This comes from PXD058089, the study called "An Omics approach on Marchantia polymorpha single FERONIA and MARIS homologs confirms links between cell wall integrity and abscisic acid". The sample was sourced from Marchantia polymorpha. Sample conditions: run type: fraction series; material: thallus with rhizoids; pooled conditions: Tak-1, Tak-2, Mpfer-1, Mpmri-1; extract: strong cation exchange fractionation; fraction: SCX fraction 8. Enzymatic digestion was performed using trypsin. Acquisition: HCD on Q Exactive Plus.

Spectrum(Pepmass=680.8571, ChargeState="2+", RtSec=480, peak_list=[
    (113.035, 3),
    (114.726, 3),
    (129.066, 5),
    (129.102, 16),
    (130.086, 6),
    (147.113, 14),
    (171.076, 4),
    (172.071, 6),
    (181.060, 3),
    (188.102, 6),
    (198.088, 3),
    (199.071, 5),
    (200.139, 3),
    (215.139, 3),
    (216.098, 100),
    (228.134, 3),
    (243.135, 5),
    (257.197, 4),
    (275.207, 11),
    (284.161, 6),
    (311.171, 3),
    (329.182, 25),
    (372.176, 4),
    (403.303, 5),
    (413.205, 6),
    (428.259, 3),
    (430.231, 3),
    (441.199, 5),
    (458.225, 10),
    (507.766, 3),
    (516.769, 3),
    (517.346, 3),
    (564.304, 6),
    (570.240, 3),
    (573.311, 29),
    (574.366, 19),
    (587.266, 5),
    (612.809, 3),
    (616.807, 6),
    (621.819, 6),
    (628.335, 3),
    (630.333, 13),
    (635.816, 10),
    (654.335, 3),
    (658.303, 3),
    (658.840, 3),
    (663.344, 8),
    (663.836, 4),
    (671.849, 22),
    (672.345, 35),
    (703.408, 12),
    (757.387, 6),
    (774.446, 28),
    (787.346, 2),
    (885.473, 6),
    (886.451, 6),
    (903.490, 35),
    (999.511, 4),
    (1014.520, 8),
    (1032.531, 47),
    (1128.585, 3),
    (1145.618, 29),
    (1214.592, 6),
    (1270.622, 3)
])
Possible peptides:
1. TNLEEAEGNKKK	firm, 99%
PTMs: none
Formula: C56H97N17O22
Calculated monoisotopic mass: 1359.6994 Da
Mass error: +0.2 ppm
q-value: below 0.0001
Order taken from the database: none
Peaks accounted for: 147.113 (y1) | 275.207 (y2) | 403.303 (y3) | 517.346 (y4) | 574.366 (y5) | 703.408 (y6) | 774.446 (y7) | 903.490 (y8) | 1032.531 (y9) | 516.769 (y9²⁺) | 1145.618 (y10) | 573.311 (y10²⁺) | 630.333 (y11²⁺) | 216.098 (b2) | 329.182 (b3) | 458.225 (b4) | 587.266 (b5) | 658.303 (b6) | 787.346 (b7) | 1214.592 (b11) | 129.102 (y1-H2O) | 130.086 (y1-NH3) | 257.197 (y2-H2O) | 885.473 (y8-H2O) | 1014.520 (y9-H2O) | 507.766 (y9-H2O²⁺) | 1128.585 (y10-NH3) | 564.304 (y10-H2O²⁺) | 621.819 (y11-NH3²⁺) | 198.088 (b2-H2O) | 199.071 (b2-NH3) | 311.171 (b3-H2O) | 441.199 (b4-NH3) | 570.240 (b5-NH3) | 188.102 (a2) | 430.231 (a4) | 671.849 (precursor-H2O²⁺) | 672.345 (precursor-NH3²⁺) | 172.071 (GN internal) | 200.139 (NL-CO internal) | 215.139 (LE-CO internal) | 228.134 (NL internal) | 243.135 (LE internal) | 372.176 (LEE internal) | 428.259 (GNKK internal)